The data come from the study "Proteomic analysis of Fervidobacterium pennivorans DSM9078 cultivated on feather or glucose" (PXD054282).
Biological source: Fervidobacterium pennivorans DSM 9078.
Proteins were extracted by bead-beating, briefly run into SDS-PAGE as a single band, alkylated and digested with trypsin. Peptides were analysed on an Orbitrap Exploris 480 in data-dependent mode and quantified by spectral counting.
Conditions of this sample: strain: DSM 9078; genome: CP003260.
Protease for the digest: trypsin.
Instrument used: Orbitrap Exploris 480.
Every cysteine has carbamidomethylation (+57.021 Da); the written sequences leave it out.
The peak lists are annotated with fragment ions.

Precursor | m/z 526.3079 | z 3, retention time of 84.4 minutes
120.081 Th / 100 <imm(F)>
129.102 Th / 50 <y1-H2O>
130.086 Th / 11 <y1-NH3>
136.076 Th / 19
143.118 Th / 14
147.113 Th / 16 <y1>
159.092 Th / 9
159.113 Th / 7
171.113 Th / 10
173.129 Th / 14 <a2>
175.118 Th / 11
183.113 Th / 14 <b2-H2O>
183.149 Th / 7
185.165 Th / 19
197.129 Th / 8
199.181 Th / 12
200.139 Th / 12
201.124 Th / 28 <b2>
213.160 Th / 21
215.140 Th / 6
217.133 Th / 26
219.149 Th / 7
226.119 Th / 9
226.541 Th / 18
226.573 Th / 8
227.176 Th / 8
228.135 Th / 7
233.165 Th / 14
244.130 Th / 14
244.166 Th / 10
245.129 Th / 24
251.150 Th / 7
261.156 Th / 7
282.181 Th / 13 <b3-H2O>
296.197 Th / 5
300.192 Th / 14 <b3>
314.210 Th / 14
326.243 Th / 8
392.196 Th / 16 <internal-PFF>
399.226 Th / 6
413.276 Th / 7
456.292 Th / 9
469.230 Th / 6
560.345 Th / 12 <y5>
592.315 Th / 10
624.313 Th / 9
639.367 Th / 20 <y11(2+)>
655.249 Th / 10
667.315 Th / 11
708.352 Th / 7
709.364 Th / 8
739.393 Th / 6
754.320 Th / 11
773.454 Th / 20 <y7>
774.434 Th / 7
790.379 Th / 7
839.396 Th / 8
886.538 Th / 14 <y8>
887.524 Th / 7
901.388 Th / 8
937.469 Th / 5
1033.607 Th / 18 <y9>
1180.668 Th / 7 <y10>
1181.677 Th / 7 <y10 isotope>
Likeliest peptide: ISVPFFINVGDKIK - confident, 99%
PTMs: none
Calculated mass: 1575.9025 Da
Mass error: -0.4 ppm
Explained intensity: 43%
Bonds covered: 8 of 13
Protein: Elongation factor P (efp, H9UAD0)
Position in protein: 160-173
Protein's organism: Fervidobacterium pennivorans
Measured neutral mass: 1575.902 Da
Residues the ladder does not order: I1-S2, N8-V9, G10-I13